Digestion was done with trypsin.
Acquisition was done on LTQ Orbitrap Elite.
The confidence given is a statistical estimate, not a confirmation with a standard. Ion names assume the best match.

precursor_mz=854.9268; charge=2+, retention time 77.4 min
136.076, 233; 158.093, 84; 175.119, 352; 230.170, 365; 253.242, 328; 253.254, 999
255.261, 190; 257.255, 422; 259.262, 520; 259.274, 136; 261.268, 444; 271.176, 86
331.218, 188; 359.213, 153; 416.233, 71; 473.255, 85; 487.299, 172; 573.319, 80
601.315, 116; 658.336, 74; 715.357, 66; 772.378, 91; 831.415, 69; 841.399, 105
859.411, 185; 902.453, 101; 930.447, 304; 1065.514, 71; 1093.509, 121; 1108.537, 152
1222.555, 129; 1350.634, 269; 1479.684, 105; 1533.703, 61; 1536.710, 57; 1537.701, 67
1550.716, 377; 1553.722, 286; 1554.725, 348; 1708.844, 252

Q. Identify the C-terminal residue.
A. That is arginine (R).

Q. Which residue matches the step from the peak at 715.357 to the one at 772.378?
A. The spacing of 57.021 matches glycine (G), whose residue mass is 57.021.

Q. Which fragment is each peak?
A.
imm Y: 136.076
y1-17: 158.093
y1: 175.119
intact tag: 230.170
y2-17: 271.176
a1: 331.218
b1: 359.213
b2: 416.233
b3: 473.255
y4: 487.299
a4: 573.319
b4: 601.315
b5: 658.336
b6: 715.357
b7: 772.378
a8: 831.415
b8-18: 841.399
b8: 859.411
a9: 902.453
b9: 930.447
a10: 1065.514
b10: 1093.509
y11: 1108.537
b11: 1222.555
precursor: 1708.844

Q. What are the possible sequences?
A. [+229.1629]-EGGQGGGSAYEQALR
Posterior probability: 99%
Close rivals: none

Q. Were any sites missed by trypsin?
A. None.

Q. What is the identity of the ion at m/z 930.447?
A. m/z 930.447: b9, the first 9 residues (EGGQGGGSA), charge 1+.

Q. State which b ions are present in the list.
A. b1, b2, b3, b4, b5, b6, b7, b8, b9, b10 and b11.

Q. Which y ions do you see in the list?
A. y1, y4 and y11.